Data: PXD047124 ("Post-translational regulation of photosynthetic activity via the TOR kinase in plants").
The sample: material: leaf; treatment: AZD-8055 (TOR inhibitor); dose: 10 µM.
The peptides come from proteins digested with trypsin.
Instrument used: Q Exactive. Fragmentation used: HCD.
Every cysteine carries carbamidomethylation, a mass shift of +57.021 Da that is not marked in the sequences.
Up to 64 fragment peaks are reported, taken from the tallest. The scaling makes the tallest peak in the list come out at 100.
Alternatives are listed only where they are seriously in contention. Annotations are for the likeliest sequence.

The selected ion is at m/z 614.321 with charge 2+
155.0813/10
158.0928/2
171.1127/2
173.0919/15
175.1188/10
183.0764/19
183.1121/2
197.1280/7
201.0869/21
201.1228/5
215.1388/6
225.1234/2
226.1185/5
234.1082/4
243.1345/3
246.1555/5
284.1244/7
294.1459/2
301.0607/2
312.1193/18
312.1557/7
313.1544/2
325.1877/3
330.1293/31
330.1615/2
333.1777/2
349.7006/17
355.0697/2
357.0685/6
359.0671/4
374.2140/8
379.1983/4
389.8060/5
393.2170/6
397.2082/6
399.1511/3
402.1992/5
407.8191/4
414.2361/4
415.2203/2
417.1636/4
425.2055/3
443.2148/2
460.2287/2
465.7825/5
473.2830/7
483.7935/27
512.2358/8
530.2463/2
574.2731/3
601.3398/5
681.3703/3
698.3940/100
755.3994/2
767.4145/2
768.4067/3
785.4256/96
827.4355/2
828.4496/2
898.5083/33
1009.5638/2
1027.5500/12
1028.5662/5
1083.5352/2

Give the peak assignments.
{"175.1188": "y1 +R", "246.1555": "y2 +A", "374.2140": "y3 +Q", "473.2830": "y4 +V", "601.3398": "y5 +Q", "698.3940": "y6 +P", "349.7006": "y6^2+", "785.4256": "y7 +S", "393.2170": "y7^2+", "898.5083": "y8 +I", "1027.5500": "y9 +E", "201.0869": "b2 +EA", "330.1293": "b3 +E", "443.2148": "b4 +I", "530.2463": "b5 +S", "158.0928": "y1-NH3", "681.3703": "y6-NH3", "767.4145": "y7-H2O", "768.4067": "y7-NH3", "183.0764": "b2-H2O", "312.1193": "b3-H2O", "425.2055": "b4-H2O", "512.2358": "b5-H2O", "173.0919": "a2", "415.2203": "a4", "183.1121": "int. IS-H2O", "201.1228": "int. IS", "215.1388": "int. EI-CO", "225.1234": "int. EI-H2O", "226.1185": "int. PQ", "243.1345": "int. EI", "325.1877": "int. PQV"}

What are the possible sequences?
EAEISPQVQAR
Assignment confidence: 99%

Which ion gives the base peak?
m/z 698.3940: y6, the last 6 residues (PQVQAR), charge 1+.

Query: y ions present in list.
y1, y2, y3, y4, y5, y6, y7, y8 and y9.

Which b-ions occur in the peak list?
b2, b3, b4 and b5.